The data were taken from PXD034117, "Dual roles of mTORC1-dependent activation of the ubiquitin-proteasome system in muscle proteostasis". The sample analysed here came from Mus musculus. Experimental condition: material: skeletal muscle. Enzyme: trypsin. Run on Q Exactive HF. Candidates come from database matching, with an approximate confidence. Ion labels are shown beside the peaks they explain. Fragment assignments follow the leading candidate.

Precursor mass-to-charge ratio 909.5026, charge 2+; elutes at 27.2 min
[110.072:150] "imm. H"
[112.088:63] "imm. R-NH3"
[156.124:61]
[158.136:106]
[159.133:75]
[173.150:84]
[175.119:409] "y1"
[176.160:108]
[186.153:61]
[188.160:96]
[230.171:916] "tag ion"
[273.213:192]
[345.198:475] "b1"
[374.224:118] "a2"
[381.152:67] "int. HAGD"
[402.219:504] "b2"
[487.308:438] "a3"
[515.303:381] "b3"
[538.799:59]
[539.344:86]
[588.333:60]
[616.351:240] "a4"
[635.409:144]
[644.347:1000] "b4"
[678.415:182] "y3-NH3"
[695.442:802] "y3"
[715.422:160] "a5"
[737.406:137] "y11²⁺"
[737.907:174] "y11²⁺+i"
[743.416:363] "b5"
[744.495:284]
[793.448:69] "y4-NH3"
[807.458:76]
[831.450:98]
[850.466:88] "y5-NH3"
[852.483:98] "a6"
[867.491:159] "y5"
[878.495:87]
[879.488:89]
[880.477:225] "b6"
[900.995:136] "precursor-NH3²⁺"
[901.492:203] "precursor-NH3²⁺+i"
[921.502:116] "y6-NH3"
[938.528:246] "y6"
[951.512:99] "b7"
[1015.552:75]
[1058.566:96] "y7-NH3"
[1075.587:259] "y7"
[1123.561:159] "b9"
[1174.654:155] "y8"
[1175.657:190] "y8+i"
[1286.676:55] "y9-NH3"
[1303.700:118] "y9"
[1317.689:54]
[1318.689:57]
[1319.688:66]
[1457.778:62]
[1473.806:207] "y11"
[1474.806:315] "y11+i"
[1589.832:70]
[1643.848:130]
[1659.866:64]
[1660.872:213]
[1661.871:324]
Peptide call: (tmt)-DGIEVHAGDK(tmt)YR
Probability: 99%
Other contenders: none
Molecular formula: C74[13C]8H130N20[15N]2O24; Calculated monoisotopic mass: 1816.9837 Da; Mass error: +3.8 ppm; Matched intensity: 77%; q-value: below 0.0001; From protein: Titin (Ttn, A2ASS6); Precursor neutral mass: 1816.991 Da